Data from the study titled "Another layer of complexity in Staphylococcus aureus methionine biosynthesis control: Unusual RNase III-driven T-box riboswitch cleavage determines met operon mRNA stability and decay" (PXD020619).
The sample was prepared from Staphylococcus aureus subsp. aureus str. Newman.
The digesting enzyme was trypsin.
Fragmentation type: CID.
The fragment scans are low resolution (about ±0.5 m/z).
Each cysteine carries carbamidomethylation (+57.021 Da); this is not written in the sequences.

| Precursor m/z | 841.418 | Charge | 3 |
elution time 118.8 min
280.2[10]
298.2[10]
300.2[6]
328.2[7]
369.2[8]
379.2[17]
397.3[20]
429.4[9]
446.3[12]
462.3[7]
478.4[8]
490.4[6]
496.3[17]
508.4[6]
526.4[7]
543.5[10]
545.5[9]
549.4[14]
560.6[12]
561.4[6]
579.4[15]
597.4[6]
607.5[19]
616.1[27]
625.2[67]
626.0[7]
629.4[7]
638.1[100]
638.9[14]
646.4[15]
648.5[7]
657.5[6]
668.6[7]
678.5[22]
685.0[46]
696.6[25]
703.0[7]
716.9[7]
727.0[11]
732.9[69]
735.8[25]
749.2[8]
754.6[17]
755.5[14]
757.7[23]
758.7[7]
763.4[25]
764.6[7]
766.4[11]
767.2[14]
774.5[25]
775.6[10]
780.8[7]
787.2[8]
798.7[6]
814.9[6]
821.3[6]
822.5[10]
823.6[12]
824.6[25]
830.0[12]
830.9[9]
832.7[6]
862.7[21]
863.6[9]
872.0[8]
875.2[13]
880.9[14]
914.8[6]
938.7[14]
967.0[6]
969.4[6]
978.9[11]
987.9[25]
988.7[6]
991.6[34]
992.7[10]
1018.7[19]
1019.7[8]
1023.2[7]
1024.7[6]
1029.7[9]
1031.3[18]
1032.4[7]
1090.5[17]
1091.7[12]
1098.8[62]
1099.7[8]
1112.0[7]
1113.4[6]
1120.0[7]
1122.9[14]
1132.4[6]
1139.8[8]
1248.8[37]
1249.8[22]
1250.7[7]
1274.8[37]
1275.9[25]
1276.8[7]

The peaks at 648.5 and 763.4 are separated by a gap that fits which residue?
The difference is 114.9, which corresponds to aspartate (D), residue mass 115.0.

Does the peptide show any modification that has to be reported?
Modified: yes (a heavy SILAC label on R2 and a heavy SILAC label on K21).

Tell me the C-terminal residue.
Lysine, written K.

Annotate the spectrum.
462.3 is y3 | 549.4 is y4 | 648.5 is y5 | 763.4 is y6 | 862.7 is y7 | 991.6 is y8 | 1090.5 is y9 | 1274.8 is y11 | 638.1 is y11(2+) | 875.2 is y15(2+) | 774.5 is b6 | 1018.7 is b8 | 560.6 is b9(2+) | 1248.8 is b10 | 625.2 is b10(2+) | 880.9 is b15(2+) | 987.9 is b17(2+) | 1031.3 is b18(2+) | 616.1 is b10-18(2+) | 757.7 is b13-18(2+) | 764.6 is y6 M+1 | 775.6 is b6 M+1 | 863.6 is y7 M+1 | 992.7 is y8 M+1 | 1019.7 is b8 M+1 | 1091.7 is y9 M+1 | 1249.8 is b10 M+1 | 1275.9 is y11 M+1

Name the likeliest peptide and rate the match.
LR(+10)PSYFPFTEPSVEVDVSCFK(+8)
ID confidence: 0.99

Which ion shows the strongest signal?
It is y11(2+) at m/z 638.1: the last 11 residues (PSVEVDVSCFK), charge 2+.

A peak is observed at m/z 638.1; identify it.
The peak at m/z 638.1 comes from y11(2+), that is, the last 11 residues (PSVEVDVSCFK), charge 2+.

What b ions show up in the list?
b6, b8, b9, b10, b15, b17 and b18.

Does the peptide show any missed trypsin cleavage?
Missed cleavages: none.